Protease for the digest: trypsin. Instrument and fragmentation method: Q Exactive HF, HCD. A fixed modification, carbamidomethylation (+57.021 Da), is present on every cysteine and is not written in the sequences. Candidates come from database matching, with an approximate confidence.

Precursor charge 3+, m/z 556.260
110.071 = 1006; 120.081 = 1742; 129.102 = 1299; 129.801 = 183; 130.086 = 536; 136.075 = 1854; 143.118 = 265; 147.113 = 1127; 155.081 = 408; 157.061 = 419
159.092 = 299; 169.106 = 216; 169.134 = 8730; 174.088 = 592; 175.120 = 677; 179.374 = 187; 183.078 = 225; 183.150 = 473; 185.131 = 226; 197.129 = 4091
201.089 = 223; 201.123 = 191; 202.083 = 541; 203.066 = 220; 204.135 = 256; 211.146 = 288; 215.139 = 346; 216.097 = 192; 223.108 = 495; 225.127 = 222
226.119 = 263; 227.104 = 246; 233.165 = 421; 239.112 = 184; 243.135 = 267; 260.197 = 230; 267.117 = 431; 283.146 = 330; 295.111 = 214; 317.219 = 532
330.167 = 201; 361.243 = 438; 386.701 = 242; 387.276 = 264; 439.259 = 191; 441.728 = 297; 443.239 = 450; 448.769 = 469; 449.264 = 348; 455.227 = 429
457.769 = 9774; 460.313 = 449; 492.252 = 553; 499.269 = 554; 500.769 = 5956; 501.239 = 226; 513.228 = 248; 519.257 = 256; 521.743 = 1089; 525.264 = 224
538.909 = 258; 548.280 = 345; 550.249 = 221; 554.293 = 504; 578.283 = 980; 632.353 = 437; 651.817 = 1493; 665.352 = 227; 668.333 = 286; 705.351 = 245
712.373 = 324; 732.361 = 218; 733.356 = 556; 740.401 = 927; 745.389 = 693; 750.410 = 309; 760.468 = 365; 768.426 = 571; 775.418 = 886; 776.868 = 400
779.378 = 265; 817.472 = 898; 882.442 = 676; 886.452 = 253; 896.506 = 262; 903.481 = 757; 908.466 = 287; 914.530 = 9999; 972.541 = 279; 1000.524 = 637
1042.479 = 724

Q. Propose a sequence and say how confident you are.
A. NSYFICHDQDVIR
Probability correct: 99%
Other contenders: -

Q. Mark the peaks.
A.
mz,ion
110.071,imm H
120.081,imm F
136.075,imm Y
174.088,a2
175.120,y1
202.083,b2
387.276,y3
441.728,y7++
513.228,y8-NH3++
521.743,y8++
578.283,y9++
651.817,y10++
733.356,y11++
745.389,y6
776.868,y12++
882.442,y7
1042.479,y8

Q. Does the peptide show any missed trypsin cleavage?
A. None present.